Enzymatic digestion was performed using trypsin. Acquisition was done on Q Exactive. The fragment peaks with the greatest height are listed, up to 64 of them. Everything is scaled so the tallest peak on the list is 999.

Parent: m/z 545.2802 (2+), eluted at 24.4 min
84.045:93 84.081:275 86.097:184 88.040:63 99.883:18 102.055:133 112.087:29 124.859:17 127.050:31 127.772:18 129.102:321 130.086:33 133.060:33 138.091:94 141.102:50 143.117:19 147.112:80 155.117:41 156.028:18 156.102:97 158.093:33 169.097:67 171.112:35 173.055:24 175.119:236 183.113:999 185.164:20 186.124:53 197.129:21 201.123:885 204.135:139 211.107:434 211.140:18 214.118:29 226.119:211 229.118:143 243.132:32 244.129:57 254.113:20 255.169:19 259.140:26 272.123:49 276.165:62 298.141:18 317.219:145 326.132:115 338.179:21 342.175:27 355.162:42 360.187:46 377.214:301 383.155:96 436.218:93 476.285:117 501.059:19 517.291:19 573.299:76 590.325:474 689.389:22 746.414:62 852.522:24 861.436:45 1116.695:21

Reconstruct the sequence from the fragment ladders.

The neutral mass calculated from the precursor m/z 545.2802 and charge 2+ is 1088.546 Da.

We read the y series from the C-terminus, starting from water plus a proton (19.018):
y1 175.119: +156.101 = R
y2 276.165: +101.046 = T
y3 377.214: +101.049 = T
y4 476.285: +99.071 = V
y5 590.325: +114.040 = N
y6 689.389: +99.064 = V
y7 746.414: +57.025 = G
y8 861.436: +115.022 = D
Intact peptide (MH+) less the final y ion: 228.12 = possibly D + L/I, or E + V (order not shown)

That gives <gap 228.12>DGVNVTTR; these steps do not settle the rest.

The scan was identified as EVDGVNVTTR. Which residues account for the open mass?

- EV: calculated 228.111, observed 228.12
The peptide's calculated mass is 1088.546 Da.

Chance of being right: 99%
Annotated peaks:
201.123 a2
590.325 y5
211.107 b2-H2O
377.214 y3
175.119 y1
229.118 b2
102.055 a1
476.285 y4
326.132 b3-H2O
383.155 b4-H2O
84.045 imm(E-H2O)
573.299 y5-NH3
88.040 imm(D)
276.165 y2
746.414 y7
186.124 int(VN-CO)
272.123 int(VDG)
360.187 y3-NH3
861.436 y8
158.093 y1-NH3
112.087 imm(R-NH3)
214.118 int(VN)
259.140 y2-NH3
173.055 int(DG)
689.389 y6